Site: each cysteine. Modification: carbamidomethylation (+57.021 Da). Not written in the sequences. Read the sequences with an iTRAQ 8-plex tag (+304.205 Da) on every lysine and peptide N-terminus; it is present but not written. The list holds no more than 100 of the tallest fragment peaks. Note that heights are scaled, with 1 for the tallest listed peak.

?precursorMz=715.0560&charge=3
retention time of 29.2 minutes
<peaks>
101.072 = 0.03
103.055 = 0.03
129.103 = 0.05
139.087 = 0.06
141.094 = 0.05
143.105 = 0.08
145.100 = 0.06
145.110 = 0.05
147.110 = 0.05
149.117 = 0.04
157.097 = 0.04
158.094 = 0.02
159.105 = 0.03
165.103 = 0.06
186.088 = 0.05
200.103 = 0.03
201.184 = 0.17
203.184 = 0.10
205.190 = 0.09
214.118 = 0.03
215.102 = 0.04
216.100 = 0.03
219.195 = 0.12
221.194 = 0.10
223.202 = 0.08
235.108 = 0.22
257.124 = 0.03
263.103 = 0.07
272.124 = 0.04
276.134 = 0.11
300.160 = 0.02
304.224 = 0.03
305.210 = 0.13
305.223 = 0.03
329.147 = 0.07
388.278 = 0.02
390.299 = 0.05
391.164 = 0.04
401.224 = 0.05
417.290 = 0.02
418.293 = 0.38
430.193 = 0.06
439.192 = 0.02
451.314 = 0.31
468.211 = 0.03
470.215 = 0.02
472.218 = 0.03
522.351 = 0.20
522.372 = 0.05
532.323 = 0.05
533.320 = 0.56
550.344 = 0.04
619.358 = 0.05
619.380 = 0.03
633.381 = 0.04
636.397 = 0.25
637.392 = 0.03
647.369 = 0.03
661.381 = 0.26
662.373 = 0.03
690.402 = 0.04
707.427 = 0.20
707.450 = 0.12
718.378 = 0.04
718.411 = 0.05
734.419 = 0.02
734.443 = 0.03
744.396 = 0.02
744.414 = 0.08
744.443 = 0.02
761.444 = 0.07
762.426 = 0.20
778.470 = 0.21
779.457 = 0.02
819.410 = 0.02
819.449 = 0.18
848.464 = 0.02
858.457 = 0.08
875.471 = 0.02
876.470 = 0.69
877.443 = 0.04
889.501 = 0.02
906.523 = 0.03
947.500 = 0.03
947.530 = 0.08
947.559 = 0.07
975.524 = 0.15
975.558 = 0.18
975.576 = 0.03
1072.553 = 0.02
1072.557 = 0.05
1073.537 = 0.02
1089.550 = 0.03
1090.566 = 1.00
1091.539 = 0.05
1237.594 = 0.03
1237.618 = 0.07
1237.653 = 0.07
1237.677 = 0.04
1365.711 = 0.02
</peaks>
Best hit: LDQTGGVDFQAANAK - 99%
Elemental formula: C79[13C]14H151N25[15N]2O30
Calculated monoisotopic mass: 2142.1531 Da
Bonds covered: 14 of 14
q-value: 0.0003
Protein match: Titin (TTN, A0ABI8A553)
Precursor neutral mass: 2142.146 Da
Identified fragments:
101.072 imm Q
129.103 int GV-CO
157.097 int GV
186.088 int AN
200.103 int QA
214.118 int GGV
215.102 int VD
235.108 int DF-CO
257.124 int AAN
263.103 int DF
272.124 int GVD
276.134 int FQ
305.210 intact tag
329.147 int GGVD
390.299 a1
418.293 b1
451.314 y1
522.351 y2
533.320 b2
619.380 y3-NH3
633.381 a3
636.397 y3
661.381 b3
690.402 y4-NH3
707.427 y4
744.414 b4-H2O
761.444 y5-NH3
762.426 b4
778.470 y5
819.449 b5
858.457 b6-H2O
876.470 b6
889.501 y6-NH3
906.523 y6
975.558 b7
1072.557 b8-H2O
1073.537 b8-NH3
1090.566 b8
1237.653 b9
1365.711 b10

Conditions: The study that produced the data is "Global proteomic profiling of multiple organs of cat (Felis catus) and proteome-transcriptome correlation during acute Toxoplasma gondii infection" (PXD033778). Sampled organism(s): Felis catus. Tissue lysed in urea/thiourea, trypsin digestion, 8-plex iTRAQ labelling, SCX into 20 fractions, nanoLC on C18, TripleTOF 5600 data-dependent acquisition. Conditions of this sample: time: 7 days post-infection. Digested with trypsin. Data were collected on TripleTOF 5600.